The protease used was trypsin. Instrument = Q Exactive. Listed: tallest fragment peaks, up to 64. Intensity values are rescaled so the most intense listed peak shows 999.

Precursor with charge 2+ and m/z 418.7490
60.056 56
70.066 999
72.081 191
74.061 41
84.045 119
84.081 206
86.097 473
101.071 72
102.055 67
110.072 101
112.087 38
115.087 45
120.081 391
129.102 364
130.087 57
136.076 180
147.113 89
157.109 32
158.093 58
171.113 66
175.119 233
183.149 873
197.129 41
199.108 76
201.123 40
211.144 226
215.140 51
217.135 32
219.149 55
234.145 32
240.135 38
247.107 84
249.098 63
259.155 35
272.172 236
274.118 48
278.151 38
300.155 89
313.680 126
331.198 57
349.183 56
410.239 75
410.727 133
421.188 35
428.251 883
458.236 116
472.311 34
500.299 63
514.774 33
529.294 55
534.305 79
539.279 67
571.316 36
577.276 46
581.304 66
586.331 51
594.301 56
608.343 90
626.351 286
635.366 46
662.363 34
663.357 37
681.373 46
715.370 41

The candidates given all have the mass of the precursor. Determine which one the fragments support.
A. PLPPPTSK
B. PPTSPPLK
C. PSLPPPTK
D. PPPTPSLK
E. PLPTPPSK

Answer: E
Matched b and y ions: 6 for A, 1 for B, 1 for C, 1 for D and 8 for E.

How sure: confident
Annotation: imm(P) at 70.066, imm(T) at 74.061, imm(K-NH3) at 84.081, imm(L/I) at 86.097, y1-H2O at 129.102, y1-NH3 at 130.087, y1 at 147.113, PT-CO internal at 171.113, a2 at 183.149, PT internal at 199.108, b2 at 211.144, y2 at 234.145, y6++ at 313.680, y3 at 331.198, y4-H2O at 410.239, y4 at 428.251, y5 at 529.294, y6-H2O at 608.343, y6 at 626.351